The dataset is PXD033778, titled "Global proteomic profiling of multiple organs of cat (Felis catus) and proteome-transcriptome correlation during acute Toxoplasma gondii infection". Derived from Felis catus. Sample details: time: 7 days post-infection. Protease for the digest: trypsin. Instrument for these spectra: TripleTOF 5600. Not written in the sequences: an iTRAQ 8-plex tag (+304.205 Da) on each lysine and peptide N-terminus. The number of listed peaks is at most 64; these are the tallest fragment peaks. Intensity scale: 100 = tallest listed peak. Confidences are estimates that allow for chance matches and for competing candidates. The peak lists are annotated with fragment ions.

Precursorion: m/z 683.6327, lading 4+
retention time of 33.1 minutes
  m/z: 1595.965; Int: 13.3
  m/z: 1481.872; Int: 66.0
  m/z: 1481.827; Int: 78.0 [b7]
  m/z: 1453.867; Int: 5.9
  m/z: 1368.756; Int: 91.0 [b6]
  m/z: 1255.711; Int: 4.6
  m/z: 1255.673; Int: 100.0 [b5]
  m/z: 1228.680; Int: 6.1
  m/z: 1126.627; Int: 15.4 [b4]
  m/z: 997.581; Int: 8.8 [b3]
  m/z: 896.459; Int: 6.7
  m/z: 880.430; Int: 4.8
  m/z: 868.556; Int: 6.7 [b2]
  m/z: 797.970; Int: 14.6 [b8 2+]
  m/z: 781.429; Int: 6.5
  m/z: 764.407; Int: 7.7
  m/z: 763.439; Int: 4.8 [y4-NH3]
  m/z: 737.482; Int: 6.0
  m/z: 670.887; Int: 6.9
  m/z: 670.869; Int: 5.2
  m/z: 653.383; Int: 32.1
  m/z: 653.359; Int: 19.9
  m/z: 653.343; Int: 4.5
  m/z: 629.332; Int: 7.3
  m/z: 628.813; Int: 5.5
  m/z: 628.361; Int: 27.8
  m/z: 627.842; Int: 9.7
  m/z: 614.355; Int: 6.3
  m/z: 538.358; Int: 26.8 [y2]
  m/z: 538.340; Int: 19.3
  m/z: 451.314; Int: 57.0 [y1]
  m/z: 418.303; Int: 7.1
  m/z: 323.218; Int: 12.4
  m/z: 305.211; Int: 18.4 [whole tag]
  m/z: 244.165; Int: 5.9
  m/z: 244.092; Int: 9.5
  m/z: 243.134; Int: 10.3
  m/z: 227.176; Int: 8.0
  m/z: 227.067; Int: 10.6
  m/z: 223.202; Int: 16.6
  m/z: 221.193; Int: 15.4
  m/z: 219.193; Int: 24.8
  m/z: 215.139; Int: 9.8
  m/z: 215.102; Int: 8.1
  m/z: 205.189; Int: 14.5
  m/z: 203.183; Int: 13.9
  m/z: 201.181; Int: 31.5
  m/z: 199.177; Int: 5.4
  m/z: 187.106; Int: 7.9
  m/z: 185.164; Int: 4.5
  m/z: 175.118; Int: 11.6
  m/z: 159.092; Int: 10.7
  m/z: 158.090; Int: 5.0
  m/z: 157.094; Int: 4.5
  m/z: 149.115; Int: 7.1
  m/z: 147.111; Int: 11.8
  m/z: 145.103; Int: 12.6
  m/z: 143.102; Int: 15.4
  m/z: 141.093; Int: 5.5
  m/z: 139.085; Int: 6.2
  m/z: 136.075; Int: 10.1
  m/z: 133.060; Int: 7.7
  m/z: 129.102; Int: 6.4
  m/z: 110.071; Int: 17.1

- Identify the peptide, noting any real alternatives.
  {"KMEEEILLLEDQNSK": "near certain, 99%"}

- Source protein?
  Myosin heavy chain 10 (MYH10, A0ABI7Z1Y0), residues 1003 to 1017.

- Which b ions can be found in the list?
  b2, b3, b4, b5, b6, b7 and b8.

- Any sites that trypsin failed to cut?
  The missed-cleavage count is 1, with no cut after K1.

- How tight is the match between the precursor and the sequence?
  Theory gives m/z 683.6383; the error is then -8.2 ppm.